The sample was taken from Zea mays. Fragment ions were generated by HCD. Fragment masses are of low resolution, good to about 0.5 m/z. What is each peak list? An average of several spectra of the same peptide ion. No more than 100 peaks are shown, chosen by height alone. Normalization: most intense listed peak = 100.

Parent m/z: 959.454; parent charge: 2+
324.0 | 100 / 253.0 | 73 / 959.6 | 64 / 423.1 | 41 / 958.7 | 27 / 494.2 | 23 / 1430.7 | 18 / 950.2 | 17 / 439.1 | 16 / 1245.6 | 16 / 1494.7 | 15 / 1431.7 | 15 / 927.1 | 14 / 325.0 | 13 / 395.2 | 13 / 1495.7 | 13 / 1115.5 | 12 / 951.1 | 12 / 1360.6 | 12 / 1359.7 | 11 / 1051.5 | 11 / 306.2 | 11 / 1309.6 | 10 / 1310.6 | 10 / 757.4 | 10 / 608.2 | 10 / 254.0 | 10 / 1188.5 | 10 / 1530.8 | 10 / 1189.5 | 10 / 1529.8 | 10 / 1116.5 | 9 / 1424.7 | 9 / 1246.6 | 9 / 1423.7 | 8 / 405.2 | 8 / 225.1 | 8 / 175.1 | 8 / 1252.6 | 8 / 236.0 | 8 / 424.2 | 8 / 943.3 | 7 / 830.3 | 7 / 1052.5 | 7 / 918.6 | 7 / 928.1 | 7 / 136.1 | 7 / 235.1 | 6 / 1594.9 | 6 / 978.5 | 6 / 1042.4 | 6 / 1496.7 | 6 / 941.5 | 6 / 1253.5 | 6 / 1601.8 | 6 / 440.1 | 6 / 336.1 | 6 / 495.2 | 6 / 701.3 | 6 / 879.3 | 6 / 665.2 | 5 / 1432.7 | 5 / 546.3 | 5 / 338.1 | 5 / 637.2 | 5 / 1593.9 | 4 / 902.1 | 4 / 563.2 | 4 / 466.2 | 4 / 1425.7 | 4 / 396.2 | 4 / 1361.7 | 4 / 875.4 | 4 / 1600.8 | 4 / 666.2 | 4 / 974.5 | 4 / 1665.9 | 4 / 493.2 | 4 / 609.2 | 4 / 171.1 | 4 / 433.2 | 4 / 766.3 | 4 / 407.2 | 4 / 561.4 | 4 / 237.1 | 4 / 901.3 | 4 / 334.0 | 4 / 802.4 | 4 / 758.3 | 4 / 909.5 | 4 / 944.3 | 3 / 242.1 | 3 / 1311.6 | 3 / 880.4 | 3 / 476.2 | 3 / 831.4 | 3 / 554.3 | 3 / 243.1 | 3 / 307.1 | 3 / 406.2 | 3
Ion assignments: y1 175.1, y2 338.1, y3 439.1, y4 554.3, y5 701.3, y6 830.3, y7 943.3, y8 1042.4, y10 1252.6, y11 1309.6, y12 1424.7, b2 253.0, b3 324.0, b4 423.1, b5 494.2, b7 666.2, b2-18 235.1, b3-18 306.2, b4-18 405.2, b5-18 476.2, a2 225.1, a4 395.2, a5 466.2, precursor-18^2 950.2, immonium Y 136.1, b4-18 isotope 406.2, b4 isotope 424.2, y3 isotope 440.1, b5 isotope 495.2, y6 isotope 831.4, y7 isotope 944.3, y10 isotope 1253.5, y11 isotope 1310.6, y12 isotope 1425.7
Best candidate: DHAVAN[Deamidated]GPIVLEM[Oxidation]DTYR
Certainty: very high, 99%
Modified residues: deamidation on N6 and oxidation on M13
Molecular formula: C82H128N22O29S
Explained intensity: 46%
Residues whose order the peaks leave open: D1-H2, P8-I9